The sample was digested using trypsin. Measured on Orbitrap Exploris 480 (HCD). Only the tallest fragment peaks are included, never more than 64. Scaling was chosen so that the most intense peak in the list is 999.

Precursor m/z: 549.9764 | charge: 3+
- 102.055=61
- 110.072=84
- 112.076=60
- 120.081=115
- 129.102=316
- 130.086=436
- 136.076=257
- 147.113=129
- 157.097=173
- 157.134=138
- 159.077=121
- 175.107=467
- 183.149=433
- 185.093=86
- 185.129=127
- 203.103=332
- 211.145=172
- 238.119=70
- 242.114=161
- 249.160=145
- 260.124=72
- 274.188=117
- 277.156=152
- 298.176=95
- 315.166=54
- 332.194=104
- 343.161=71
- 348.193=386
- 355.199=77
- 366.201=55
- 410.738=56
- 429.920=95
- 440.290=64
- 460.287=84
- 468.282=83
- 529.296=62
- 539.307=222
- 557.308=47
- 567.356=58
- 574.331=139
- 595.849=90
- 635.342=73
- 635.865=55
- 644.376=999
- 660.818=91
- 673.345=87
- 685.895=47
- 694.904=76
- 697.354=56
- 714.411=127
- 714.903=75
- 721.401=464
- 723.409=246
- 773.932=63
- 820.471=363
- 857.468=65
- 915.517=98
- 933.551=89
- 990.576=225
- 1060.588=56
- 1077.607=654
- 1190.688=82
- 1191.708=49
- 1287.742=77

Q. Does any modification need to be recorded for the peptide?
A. No modifications to list.

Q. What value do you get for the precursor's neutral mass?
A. 1646.907 Da, from (m/z − 1.00728) × 3.

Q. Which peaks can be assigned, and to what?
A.
* 147.11 = y1 +K
* 332.19 = y3 +GQ
* 460.29 = y4 +K
* 574.33 = y5 +N
* 721.40 = y6 +F
* 820.47 = y7 +V
* 410.74 = y7^2
* 933.55 = y8 +L
* 990.58 = y9 +G
* 1077.61 = y10 +S
* 539.31 = y10^2
* 1190.69 = y11 +I
* 595.85 = y11^2
* 1287.74 = y12 +P
* 644.38 = y12^2
* 694.90 = y13^2 +T
* 723.41 = y14^2 +G
* 773.93 = y15^2 +T
* 203.10 = b2 +TT
* 260.12 = b3 +G
* 129.10 = y1-H2O
* 130.09 = y1-NH3
* 315.17 = y3-NH3
* 557.31 = y5-NH3
* 1060.59 = y10-NH3
* 635.87 = y12-NH3^2
* 685.90 = y13-H2O^2
* 714.41 = y14-H2O^2
* 714.90 = y14-NH3^2
* 185.09 = b2-H2O
* 242.11 = b3-H2O
* 343.16 = b4-H2O
* 697.35 = b8-H2O
* 175.11 = a2
* 159.08 = internal TG
* 183.15 = internal PI-CO
* 211.15 = internal PI
* 298.18 = internal PIS
* 355.20 = internal PISG
* 468.28 = internal PISGL
* 120.08 = F immonium

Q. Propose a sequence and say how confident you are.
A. TTGTPISGLVFNKGQK
Reliability: 99%

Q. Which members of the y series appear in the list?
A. y1, y3, y4, y5, y6, y7, y8, y9, y10, y11, y12, y13, y14 and y15.

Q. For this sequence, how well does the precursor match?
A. Since the calculated m/z is 549.9737, the error works out to +5.0 ppm.